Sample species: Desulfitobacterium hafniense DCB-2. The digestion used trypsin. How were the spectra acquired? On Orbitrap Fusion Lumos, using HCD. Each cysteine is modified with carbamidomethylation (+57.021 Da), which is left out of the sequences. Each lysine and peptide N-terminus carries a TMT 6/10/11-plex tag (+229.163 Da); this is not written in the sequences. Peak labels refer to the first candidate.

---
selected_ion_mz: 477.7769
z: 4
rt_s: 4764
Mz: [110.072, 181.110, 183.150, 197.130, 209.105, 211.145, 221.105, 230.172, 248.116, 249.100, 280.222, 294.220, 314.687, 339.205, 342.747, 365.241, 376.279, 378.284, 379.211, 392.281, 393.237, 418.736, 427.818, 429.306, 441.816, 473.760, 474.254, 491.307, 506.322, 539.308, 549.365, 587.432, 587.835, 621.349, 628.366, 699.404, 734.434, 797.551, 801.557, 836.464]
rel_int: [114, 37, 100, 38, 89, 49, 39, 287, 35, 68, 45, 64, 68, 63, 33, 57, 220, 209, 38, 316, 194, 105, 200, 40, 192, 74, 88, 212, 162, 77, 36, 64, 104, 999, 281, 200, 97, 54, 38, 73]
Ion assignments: 376.279 y1, 491.307 y2, 628.366 y3, 314.687 y3^2+, 699.404 y4, 836.464 y5, 418.736 y5^2+, 539.308 y7^2+, 587.835 y8^2+, 393.237 b1, 506.322 b2, 621.349 b3, 734.434 b4, 473.760 y6-H2O^2+, 474.254 y6-NH3^2+, 365.241 a1, 181.110 int. HA-CO, 183.150 int. LP-CO, 209.105 int. HA, 211.145 int. LP, 339.205 int. PLQ, 379.211 int. LQH, 110.072 imm. H, 230.172 whole tag
Proposed peptide: YLDLPLQHAHDK, probability 99%
PTMs: only the fixed ones | Molecular formula: C82[13C]8H140N20[15N]2O23 | Protein match: Ribosomal protein uS12 methylthiotransferase RimO (rimO, Q24W37) | Species: Desulfitobacterium hafniense